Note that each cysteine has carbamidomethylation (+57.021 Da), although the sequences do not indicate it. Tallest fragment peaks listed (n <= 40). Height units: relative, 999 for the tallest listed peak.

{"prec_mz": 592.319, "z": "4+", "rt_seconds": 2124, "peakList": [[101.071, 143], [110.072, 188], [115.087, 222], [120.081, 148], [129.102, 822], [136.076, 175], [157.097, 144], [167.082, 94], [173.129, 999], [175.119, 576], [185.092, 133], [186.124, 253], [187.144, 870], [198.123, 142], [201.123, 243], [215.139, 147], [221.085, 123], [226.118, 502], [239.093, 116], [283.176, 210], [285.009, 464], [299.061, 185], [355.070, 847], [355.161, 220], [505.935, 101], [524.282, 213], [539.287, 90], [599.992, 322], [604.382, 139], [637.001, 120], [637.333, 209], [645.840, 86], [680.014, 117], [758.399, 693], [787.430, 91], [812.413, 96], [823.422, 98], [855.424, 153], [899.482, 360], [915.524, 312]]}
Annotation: y1 +R at 175.12, y8++ at 524.28, y10++ +KD at 645.84, y12++ +PQ at 758.40, y12+++ at 505.94, y15++ +PGK at 899.48, y15+++ at 599.99, b2 +TL at 215.14, y10-NH3++ at 637.33, a2 at 187.14, int PGK at 283.18, int PQE at 355.16, immonium Q at 101.07, immonium Y at 136.08
Likeliest peptide: TLPQEPGKPQKDEVLRYPDR - 90%
Modified residues: none
Calculated monoisotopic mass: 2365.2390 Da
Share of listed intensity explained: 39%
Bond coverage: 6 of 19
Measured neutral mass: 2365.247 Da
Order taken from the database: T1-L2, P3-E5, P6-K8, P9-Q10, K11-D12, E13-D19

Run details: Sample organism: Homo sapiens. Proteome study of primary human endothelial cells and fibroblasts activated with interleukin 1-beta, fractionated into secreted, cytoplasmic and nuclear proteins to define cell type-specific inflammatory signatures. This dataset holds the cytoplasmic fraction of stimulated dermal fibroblasts only. Recorded for this sample: material: primary fibroblasts; treatment: interleukin 1-beta; extract: cytoplasmic fraction; method: Q Exactive, data-dependent, label-free. Proteolytic enzyme: trypsin. The technique used to fragment the peptides was HCD.